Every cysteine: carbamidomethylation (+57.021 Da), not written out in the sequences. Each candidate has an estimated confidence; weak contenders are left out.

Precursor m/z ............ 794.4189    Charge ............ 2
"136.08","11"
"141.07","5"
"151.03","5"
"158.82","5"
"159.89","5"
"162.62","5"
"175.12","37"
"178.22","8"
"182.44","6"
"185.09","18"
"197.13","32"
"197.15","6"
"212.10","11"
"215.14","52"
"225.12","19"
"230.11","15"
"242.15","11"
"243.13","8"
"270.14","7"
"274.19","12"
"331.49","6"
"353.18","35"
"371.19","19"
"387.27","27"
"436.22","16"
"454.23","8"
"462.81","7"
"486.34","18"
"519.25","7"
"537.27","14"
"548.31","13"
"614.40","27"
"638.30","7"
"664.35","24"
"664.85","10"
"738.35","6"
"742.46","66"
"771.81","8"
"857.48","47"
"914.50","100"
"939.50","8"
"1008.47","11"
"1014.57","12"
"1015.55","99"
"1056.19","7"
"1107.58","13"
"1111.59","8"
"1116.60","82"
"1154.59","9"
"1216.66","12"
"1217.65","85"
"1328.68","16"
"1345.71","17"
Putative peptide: EIQTTTGN(+0.98)QQVLVR, very strong
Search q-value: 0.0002; Protein's organism: Homo sapiens
Peak identities: y1 (175.12), y2 (274.19), y3 (387.27), y4 (486.34), y5 (614.40), y6 (742.46), y7 (857.48), y8 (914.50), y9 (1015.55), y10 (1116.60), y11 (1217.65), y12 (1345.71), b2 (243.13), b3 (371.19), y12-NH3 (1328.68), y12-H2O 2+ (664.35), y12-NH3 2+ (664.85), b2-H2O (225.12), b3-H2O (353.18), b4-H2O (454.23), a2 (215.14), internal QT-H2O (212.10), internal QT (230.11), internal IQ (242.15)

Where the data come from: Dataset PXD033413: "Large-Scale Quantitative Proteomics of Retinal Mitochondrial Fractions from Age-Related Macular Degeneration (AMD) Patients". Source organism: Homo sapiens. Conditions of this sample: material: retinal pigment epithelium, organelle-enriched fraction; clinical group: no AMD (Minnesota Grading System stage 1). Digestion enzyme: trypsin. What were the spectra measured on? Orbitrap Fusion Lumos.